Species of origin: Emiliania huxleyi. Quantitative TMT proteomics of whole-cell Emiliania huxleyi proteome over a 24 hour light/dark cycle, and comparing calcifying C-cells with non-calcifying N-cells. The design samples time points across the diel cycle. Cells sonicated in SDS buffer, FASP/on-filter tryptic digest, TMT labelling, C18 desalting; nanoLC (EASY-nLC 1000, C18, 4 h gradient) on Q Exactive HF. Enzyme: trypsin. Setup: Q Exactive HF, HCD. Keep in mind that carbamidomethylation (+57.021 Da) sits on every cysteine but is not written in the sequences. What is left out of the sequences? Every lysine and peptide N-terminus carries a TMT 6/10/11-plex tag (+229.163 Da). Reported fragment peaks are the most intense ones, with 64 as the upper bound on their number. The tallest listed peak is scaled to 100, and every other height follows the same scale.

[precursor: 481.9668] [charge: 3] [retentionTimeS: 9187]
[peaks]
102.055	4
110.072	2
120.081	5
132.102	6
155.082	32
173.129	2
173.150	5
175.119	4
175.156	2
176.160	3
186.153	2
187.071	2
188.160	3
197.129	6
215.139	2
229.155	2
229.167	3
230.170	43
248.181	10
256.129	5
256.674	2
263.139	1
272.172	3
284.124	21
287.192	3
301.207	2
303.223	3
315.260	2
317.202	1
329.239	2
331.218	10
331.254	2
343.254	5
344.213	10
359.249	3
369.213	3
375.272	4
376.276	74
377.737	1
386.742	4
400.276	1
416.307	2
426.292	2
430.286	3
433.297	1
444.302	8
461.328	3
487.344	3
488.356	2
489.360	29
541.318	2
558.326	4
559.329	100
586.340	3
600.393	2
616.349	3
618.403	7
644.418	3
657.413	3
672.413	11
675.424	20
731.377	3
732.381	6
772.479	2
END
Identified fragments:
ion	m/z
imm. E	102.055
int PG	155.082
int GE	187.071
whole tag	230.170
int PGE	284.124
a1	303.223
b1	331.218
y1-NH3	359.249
y1	376.276
y5-H2O++	377.737
y5++	386.742
a2	416.307
b2-H2O	426.292
b2	444.302
y2	489.360
b3-H2O	541.318
b3	559.329
y3-H2O	600.393
y3	618.403
a4	644.418
y4-H2O	657.413
b4	672.413
y4	675.424
y5	772.479
First choice: TLDIPGEIK (very high, 99%)
Modifications: only the fixed ones
Elemental formula: C60[13C]8H116N12[15N]2O19
Monoisotopic mass: 1442.8750 Da
Share of listed intensity explained: 74%
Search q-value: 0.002
Stretches of unproven order: none